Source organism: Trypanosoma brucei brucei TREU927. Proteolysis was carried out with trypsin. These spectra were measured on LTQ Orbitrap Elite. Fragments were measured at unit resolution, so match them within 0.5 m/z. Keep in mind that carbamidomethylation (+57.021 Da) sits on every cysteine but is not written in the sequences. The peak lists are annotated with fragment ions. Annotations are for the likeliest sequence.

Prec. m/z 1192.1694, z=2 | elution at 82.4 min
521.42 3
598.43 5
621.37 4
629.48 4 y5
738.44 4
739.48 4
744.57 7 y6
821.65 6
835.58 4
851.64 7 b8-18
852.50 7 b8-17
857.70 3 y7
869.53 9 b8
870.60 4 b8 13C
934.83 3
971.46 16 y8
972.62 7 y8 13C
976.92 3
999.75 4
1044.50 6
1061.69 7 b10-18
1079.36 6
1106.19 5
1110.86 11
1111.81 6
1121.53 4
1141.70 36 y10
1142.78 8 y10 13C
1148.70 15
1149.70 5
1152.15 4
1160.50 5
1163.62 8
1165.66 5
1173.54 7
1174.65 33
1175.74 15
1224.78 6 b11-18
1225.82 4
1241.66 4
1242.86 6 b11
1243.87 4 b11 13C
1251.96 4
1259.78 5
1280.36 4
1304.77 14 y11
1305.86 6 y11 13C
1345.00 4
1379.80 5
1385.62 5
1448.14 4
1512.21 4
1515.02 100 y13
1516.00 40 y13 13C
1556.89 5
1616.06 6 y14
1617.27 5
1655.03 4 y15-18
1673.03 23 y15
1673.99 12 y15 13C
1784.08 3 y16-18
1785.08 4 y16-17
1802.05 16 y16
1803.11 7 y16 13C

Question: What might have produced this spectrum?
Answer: LNQLIEGTPLYGLNLDEIIVR - 99%